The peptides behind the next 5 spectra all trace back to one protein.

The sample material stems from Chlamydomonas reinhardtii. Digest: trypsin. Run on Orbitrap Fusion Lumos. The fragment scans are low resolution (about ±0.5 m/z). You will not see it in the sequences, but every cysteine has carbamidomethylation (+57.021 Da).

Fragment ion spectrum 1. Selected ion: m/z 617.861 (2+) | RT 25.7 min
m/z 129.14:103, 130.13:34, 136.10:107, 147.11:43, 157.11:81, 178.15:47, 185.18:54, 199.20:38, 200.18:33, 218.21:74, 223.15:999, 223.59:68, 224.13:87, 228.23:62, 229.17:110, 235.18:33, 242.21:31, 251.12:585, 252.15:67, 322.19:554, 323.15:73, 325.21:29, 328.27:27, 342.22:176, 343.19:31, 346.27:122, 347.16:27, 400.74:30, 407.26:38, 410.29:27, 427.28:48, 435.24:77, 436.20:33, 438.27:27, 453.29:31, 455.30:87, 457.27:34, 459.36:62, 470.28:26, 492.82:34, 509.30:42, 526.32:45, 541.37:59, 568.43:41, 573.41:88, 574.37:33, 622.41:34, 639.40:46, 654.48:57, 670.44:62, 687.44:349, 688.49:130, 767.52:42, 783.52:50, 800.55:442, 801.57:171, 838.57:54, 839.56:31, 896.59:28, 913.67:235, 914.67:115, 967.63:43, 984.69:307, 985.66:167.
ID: SYALINNLKAK
Reliability: near certain, 99%
What each peak is: {"129.14": "y1-H2O", "136.10": "Imm-Y", "147.11": "y1", "218.21": "y2", "223.15": "a2", "251.12": "b2", "322.19": "b3", "328.27": "y3-H2O", "346.27": "y3", "400.74": "y7 2+", "407.26": "a4", "435.24": "b4", "459.36": "y4", "492.82": "y9 2+", "573.41": "y5", "670.44": "y6-NH3", "687.44": "y6", "688.49": "y6 isotope", "783.52": "y7-NH3", "800.55": "y7", "801.57": "y7 isotope", "896.59": "y8-NH3", "913.67": "y8", "914.67": "y8 isotope", "967.63": "y9-NH3", "984.69": "y9", "985.66": "y9 isotope"}

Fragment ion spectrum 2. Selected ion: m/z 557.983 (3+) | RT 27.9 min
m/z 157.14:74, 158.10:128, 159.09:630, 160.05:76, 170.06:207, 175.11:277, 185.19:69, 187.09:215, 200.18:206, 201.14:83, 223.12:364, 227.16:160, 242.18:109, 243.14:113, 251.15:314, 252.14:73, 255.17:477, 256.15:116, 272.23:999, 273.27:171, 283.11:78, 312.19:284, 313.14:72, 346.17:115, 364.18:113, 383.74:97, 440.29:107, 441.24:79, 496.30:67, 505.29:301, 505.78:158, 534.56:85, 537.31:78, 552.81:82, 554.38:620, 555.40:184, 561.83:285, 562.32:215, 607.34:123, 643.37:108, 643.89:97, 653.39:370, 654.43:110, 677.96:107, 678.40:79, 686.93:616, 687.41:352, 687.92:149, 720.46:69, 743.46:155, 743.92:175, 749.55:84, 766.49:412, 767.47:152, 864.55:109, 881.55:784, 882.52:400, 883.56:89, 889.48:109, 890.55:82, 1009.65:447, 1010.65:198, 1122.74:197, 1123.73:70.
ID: WISYLKDLVNKHR
Reliability: near certain, 99%
What each peak is: {"158.10": "y1-NH3", "159.09": "Imm-W", "175.11": "y1", "272.23": "a2", "312.19": "y2", "383.74": "y6 2+", "440.29": "y3", "505.29": "y8 2+", "537.31": "y4-NH3", "554.38": "y4", "555.40": "y4 isotope", "561.83": "y9 2+", "643.37": "y10 2+", "653.39": "y5", "654.43": "y5 isotope", "677.96": "y11-H2O 2+", "686.93": "y11 2+", "743.92": "y12 2+", "749.55": "b12 2+", "766.49": "y6", "767.47": "y6 isotope", "864.55": "y7-NH3", "881.55": "y7", "882.52": "y7 isotope", "889.48": "b7-NH3", "1009.65": "y8", "1010.65": "y8 isotope", "1122.74": "y9", "1123.73": "y9 isotope"}

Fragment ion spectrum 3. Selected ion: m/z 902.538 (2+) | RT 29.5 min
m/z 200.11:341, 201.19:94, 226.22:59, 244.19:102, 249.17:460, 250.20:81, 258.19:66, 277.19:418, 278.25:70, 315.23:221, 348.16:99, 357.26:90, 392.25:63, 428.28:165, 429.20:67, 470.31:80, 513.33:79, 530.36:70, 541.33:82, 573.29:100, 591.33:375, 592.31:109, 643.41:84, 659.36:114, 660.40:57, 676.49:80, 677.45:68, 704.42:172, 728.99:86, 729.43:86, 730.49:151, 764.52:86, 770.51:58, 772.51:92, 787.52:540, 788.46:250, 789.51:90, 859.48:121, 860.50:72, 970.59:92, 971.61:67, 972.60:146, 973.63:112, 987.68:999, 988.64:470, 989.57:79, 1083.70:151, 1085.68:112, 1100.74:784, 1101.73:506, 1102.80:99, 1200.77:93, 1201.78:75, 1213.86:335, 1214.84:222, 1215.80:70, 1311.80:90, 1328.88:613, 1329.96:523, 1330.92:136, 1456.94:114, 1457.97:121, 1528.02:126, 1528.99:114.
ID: YLAKDILSLGSLRVQK
Reliability: near certain, 99%
What each peak is: {"249.17": "a2", "258.19": "y2-NH3", "277.19": "b2", "348.16": "b3", "357.26": "y3-NH3", "513.33": "y4-NH3", "530.36": "y4", "573.29": "b5-H2O", "591.33": "b5", "592.31": "b5 isotope", "643.41": "y5", "676.49": "a6", "704.42": "b6", "728.99": "y13 2+", "730.49": "y6", "764.52": "y14 2+", "770.51": "y7-NH3", "787.52": "y7", "788.46": "y7 isotope", "970.59": "y9-NH3", "971.61": "y9-NH3 isotope", "987.68": "y9", "988.64": "y9 isotope", "1083.70": "y10-NH3", "1100.74": "y10", "1101.73": "y10 isotope", "1213.86": "y11", "1214.84": "y11 isotope", "1311.80": "y12-NH3", "1328.88": "y12", "1329.96": "y12 isotope", "1456.94": "y13", "1457.97": "y13 isotope", "1528.02": "y14", "1528.99": "y14 isotope"}

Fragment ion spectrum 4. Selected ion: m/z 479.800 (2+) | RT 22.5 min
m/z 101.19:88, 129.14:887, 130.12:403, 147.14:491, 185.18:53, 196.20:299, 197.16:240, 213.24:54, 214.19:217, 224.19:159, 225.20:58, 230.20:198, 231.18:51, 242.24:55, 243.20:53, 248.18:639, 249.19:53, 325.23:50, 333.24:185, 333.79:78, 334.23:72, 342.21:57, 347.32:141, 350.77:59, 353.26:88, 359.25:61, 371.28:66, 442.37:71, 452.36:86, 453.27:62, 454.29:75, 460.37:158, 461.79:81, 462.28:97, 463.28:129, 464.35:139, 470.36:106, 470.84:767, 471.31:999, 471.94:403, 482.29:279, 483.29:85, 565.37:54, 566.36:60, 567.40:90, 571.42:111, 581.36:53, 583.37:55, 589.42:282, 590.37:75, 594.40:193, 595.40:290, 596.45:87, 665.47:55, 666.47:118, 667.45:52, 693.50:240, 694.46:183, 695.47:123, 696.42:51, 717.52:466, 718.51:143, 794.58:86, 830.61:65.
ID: QLKELVTK
Reliability: near certain, 99%
What each peak is: {"101.19": "a1", "129.14": "y1-H2O", "147.14": "y1", "214.19": "a2", "224.19": "b2-H2O", "230.20": "y2-H2O", "242.24": "b2", "248.18": "y2", "342.21": "a3", "347.32": "y3", "353.26": "b3-NH3", "359.25": "y6 2+", "442.37": "y4-H2O", "460.37": "y4", "470.84": "prec-H2O 2+", "482.29": "b4-NH3", "483.29": "b4-NH3 isotope", "571.42": "y5-H2O", "589.42": "y5", "590.37": "y5 isotope", "594.40": "b5-H2O", "595.40": "b5-NH3", "596.45": "b5-NH3 isotope", "693.50": "b6-H2O", "717.52": "y6", "718.51": "y6 isotope", "794.58": "b7-H2O", "830.61": "y7"}

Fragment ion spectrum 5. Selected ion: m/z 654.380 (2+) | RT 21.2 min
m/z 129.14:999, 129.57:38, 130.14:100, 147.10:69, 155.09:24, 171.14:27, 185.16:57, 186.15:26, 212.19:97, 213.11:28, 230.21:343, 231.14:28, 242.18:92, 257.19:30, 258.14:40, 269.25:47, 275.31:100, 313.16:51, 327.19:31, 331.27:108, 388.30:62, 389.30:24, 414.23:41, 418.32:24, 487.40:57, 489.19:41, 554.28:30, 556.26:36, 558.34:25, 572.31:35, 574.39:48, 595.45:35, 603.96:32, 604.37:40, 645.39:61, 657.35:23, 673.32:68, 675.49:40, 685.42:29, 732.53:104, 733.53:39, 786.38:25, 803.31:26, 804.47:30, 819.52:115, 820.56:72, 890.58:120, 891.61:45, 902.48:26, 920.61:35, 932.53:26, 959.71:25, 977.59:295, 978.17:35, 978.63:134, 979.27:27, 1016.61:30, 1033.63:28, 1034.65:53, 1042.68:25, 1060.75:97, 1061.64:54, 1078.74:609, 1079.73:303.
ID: TKTSASGTSVLKK
Reliability: near certain, 99%
What each peak is: {"129.14": "y1-H2O", "147.10": "y1", "212.19": "b2-H2O", "230.21": "b2", "257.19": "y2-H2O", "258.14": "y2-NH3", "275.31": "y2", "313.16": "b3-H2O", "331.27": "b3", "388.30": "y3", "418.32": "b4", "487.40": "y4", "558.34": "b6-H2O", "574.39": "y5", "603.96": "y12 2+", "645.39": "prec-H2O 2+", "675.49": "y6", "732.53": "y7", "733.53": "y7 isotope", "804.47": "b9-NH3", "819.52": "y8", "820.56": "y8 isotope", "890.58": "y9", "891.61": "y9 isotope", "902.48": "b10-H2O", "920.61": "b10", "977.59": "y10", "1016.61": "b11-NH3", "1033.63": "b11", "1078.74": "y11", "1079.73": "y11 isotope"}

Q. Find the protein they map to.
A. Small ribosomal subunit protein uS3c (rps3, Q08365).

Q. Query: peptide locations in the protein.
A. TKTSASGTSVLKK (157-169), SYALINNLKAK (334-344), YLAKDILSLGSLRVQK (345-360), QLKELVTK (406-413), WISYLKDLVNKHR (482-494).

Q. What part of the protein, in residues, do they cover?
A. A total of 61 of 712 residues (9%).